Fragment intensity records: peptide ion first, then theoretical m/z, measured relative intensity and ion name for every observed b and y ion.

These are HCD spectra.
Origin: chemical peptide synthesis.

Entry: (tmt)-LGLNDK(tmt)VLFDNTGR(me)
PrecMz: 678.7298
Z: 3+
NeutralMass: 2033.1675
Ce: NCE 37
189.13 = 40% "y1"
246.16 = 7% "y2"
343.25 = 37% "b1"
347.20 = 6% "y3"
400.28 = 16% "b2"
461.25 = 100% "y4"
513.36 = 13% "b3"
550.35 = 43% "b6++"
576.27 = 11% "y5"
599.88 = 47% "b7++"
627.40 = 10% "b4"
646.88 = 98% "y9++"
656.42 = 44% "b8++"
704.39 = 7% "y10++"
723.34 = 17% "y6"
729.96 = 12% "b9++"
742.43 = 58% "b5"
761.41 = 9% "y11++"
787.47 = 54% "b10++"
817.96 = 5% "y12++"
836.43 = 20% "y7"
844.49 = 15% "b11++"
846.47 = 29% "y13++"
895.02 = 6% "b12++"
923.53 = 10% "b13++"
935.49 = 8% "y8"

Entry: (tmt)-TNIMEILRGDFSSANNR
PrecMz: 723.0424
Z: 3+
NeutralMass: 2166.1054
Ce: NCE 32
675.35 = 67% "y12++"
686.88 = 100% "b10++"
795.37 = 33% "y7"
818.43 = 33% "b5"

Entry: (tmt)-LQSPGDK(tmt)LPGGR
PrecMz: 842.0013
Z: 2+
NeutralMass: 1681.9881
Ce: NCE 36
175.12 = 18% "y1"
232.14 = 3% "y2"
343.25 = 56% "b1"
386.21 = 47% "y4"
428.78 = 26% "y6++"
471.31 = 57% "b2"
499.30 = 11% "y5"
558.34 = 39% "b3"
563.33 = 17% "y9++"
592.86 = 9% "b7++"
606.85 = 5% "y10++"
649.40 = 19% "b8++"
670.88 = 7% "y11++"
712.42 = 5% "b5"
726.43 = 4% "b10++"
754.95 = 5% "b11++"
827.45 = 77% "b6"
856.56 = 100% "y6"
971.58 = 5% "y7"
1028.60 = 7% "y8"
1125.66 = 48% "y9"
1184.70 = 15% "b7"
1212.69 = 32% "y10"
1297.79 = 11% "b8"
1340.75 = 22% "y11"
1508.88 = 15% "b11"

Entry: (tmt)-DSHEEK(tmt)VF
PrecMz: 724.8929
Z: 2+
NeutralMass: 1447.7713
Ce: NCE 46
345.20 = 100% "b1"
432.23 = 72% "b2"
569.29 = 83% "b3"
592.82 = 17% "b6++"
622.41 = 29% "y3"
698.33 = 91% "b4"
751.46 = 22% "y4"
827.37 = 74% "b5"
880.50 = 17% "y5"

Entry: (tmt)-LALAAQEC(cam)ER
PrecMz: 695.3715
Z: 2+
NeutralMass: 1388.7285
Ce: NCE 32
175.12 = 58% "y1"
304.16 = 7% "y2"
343.25 = 69% "b1"
414.29 = 58% "b2"
464.19 = 29% "y3"
527.38 = 51% "b3"
593.23 = 9% "y4"
598.41 = 50% "b4"
669.45 = 41% "b5"
721.29 = 9% "y5"
792.33 = 28% "y6"
797.51 = 32% "b6"
863.37 = 52% "y7"
926.55 = 39% "b7"
976.45 = 42% "y8"
1047.49 = 100% "y9"
1086.58 = 11% "b8"
1215.62 = 23% "b9"

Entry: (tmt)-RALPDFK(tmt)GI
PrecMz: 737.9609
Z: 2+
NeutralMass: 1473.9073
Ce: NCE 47
386.27 = 71% "b1"
457.31 = 23% "b2"
546.38 = 17% "y3"
570.39 = 20% "b3"
667.45 = 8% "b4"
693.45 = 43% "y4"
782.47 = 100% "b5"
905.53 = 17% "y6"
929.54 = 7% "b6"

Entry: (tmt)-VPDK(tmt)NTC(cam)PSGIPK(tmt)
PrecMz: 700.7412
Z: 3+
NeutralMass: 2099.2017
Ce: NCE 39
237.17 = 1% "y2++"
329.24 = 44% "b1"
376.28 = 11% "y1"
449.79 = 2% "b4++"
473.33 = 100% "y2"
506.81 = 7% "b5++"
541.32 = 15% "b3"
557.34 = 6% "b6++"
586.41 = 3% "y3"
637.35 = 11% "b7++"
643.43 = 5% "y4"
729.39 = 5% "b9++"
730.47 = 3% "y5"
757.91 = 11% "b10++"
780.45 = 8% "y10++"
814.45 = 3% "b11++"
827.52 = 14% "y6"
886.49 = 14% "y12++"
987.55 = 2% "y7"
1012.62 = 1% "b5"
1088.60 = 1% "y8"
1202.64 = 1% "y9"

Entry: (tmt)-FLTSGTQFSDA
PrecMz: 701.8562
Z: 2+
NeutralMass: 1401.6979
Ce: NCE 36
205.08 = 22% "y2"
292.11 = 12% "y3"
377.24 = 25% "b1"
439.18 = 3% "y4"
490.32 = 39% "b2"
591.37 = 57% "b3"
678.40 = 41% "b4"
735.42 = 70% "b5"
836.47 = 69% "b6"
964.53 = 100% "b7"
1111.60 = 11% "b8"